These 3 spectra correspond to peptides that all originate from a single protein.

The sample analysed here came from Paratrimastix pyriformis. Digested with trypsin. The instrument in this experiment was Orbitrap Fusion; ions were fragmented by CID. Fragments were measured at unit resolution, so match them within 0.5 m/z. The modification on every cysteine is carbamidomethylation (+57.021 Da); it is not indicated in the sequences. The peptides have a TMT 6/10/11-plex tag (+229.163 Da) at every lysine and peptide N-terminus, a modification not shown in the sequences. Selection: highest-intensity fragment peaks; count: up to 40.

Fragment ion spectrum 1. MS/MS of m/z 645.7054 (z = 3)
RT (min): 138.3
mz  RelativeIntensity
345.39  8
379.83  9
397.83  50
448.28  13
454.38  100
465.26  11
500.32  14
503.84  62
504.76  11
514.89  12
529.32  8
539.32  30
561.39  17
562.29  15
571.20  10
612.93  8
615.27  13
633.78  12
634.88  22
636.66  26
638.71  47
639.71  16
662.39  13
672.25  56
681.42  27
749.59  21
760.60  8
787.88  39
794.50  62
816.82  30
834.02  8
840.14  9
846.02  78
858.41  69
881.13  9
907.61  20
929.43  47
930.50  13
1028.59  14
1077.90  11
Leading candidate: VALPALLVAWGDSHTR
Estimated probability: 0.99
Could also be: none found
Ion assignments: 454.38 [b(7)++] | 858.41 [y(7)] | 794.50 [b(6)] | 503.84 [b(8)++] | 672.25 [y(6)] | 397.83 [b(6)++] | 929.43 [y(8)] | 539.32 [b(9)++] | 681.42 [b(5)] | 907.61 [b(7)] | 500.32 [y(4)] | 1028.59 [y(9)] | 615.27 [y(5)] | 930.50 [y(8) isotope] | 514.89 [y(9)++] | 465.26 [y(8)++] | 571.20 [y(10)++] | 881.13 [b(15)++]

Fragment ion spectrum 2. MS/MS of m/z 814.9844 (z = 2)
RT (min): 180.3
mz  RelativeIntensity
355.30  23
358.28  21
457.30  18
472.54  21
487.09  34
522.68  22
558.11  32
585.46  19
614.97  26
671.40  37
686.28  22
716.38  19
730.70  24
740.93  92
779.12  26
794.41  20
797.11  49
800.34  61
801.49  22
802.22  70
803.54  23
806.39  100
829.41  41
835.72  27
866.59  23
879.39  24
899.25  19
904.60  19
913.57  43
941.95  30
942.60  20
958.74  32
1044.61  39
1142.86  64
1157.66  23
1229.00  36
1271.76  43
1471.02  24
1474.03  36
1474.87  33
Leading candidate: QEALELMLALLR
Estimated probability: 0.99
Could also be: none found
Ion assignments: 806.39 [prec-H2O++] | 1142.86 [y(10)] | 800.34 [b(5)] | 1271.76 [y(11)] | 913.57 [b(6)] | 829.41 [y(7)] | 1044.61 [b(7)] | 671.40 [b(4)] | 487.09 [b(2)] | 558.11 [b(3)] | 958.74 [y(8)] | 1157.66 [b(8)] | 801.49 [b(5) isotope] | 358.28 [b(1)] | 472.54 [y(4)] | 585.46 [y(5)] | 716.38 [y(6)]

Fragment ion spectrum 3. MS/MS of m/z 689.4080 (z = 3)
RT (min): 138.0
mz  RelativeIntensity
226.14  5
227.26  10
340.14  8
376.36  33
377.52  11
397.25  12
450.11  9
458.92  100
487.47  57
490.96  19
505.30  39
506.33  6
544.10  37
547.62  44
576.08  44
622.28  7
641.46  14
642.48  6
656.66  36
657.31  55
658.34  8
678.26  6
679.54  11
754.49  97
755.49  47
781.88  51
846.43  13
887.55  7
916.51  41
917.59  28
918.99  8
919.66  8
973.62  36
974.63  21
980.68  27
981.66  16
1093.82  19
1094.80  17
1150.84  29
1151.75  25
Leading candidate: LVGAALPELGPQWEK
Estimated probability: 0.99
Could also be: none found
Ion assignments: 458.92 [y(5)++] | 754.49 [b(6)] | 487.47 [y(6)++ or y(2)-H2O] | 657.31 [y(9)++] | 781.88 [b(13)++] | 755.49 [b(6) isotope] | 547.62 [b(9)++] | 576.08 [b(10)++] | 916.51 [y(5)] | 505.30 [y(2)] | 544.10 [y(7)++] | 973.62 [y(6)] | 376.36 [y(1)] | 1150.84 [b(10)] | 917.59 [y(5) isotope] | 980.68 [b(8)] | 1151.75 [b(10) isotope] | 974.63 [y(6) isotope] | 490.96 [b(8)++] | 1093.82 [b(9)] | 981.66 [b(8) isotope] | 641.46 [b(5)] | 846.43 [b(14)++] | 377.52 [y(1) isotope] | 679.54 [b(12)-H2O++] | 642.48 [b(5) isotope] | 506.33 [y(2) isotope]

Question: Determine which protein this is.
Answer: Myotubularin-related protein 2 (PAPYR_3456, A0ABQ8UMM0).